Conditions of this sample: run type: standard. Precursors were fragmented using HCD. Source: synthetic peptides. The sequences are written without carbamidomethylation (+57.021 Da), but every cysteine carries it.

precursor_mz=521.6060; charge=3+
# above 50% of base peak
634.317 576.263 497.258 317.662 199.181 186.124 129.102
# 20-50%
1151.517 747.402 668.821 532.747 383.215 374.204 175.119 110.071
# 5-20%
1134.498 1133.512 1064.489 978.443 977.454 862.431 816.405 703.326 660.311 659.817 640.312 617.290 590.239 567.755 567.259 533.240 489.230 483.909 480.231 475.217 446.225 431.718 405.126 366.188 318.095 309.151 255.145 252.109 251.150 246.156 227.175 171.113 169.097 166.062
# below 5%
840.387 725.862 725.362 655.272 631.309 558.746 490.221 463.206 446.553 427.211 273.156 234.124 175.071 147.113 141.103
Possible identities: {"LLGKSSDDIHNHAR": "99%"}
Elemental formula: C65H107N23O22 | Monoisotopic mass: 1561.7961 Da | Error: +0.0 ppm | Bond coverage: 13 of 13 | Neutral mass: 1561.796 Da | Order not fixed by the main ion series: none
Fragment annotation:
- y4, 497.258
- a2, 199.181
- y5, 634.317
- y10++, 576.263
- int(GK), 186.124
- y5++, 317.662
- y12++, 668.821
- immonium H, 110.071
- y10, 1151.517
- y3, 383.215
- y6++, 374.204
- y1, 175.119
- y6, 747.402
- y9++, 532.747
- y9, 1064.489
- y2, 246.156
- y7, 862.431
- int(SSDD), 405.126
- y4-NH3, 480.231
- y10-NH3++, 567.755
- y8, 977.454
- y10-H2O++, 567.259
- b2, 227.175
- y12-NH3++, 660.311
- y7++, 431.718
- y11++, 640.312
- y5-NH3, 617.290
- int(HN), 252.109
- y5-NH3++, 309.151
- y12-H2O++, 659.817
- int(IH), 251.150
- y13+++, 483.909
- y8++, 489.230
- int(GKS-H2O), 255.145
- int(SDD), 318.095
- y3-NH3, 366.188
- y10-NH3, 1134.498
- y10-H2O, 1133.512
- int(LG), 171.113
- b8, 816.405
- int(GKS), 273.156
- y11+++, 427.211
- y13++ isotope, 725.862
- y11-H2O++, 631.309
- y13++, 725.362
- int(SS), 175.071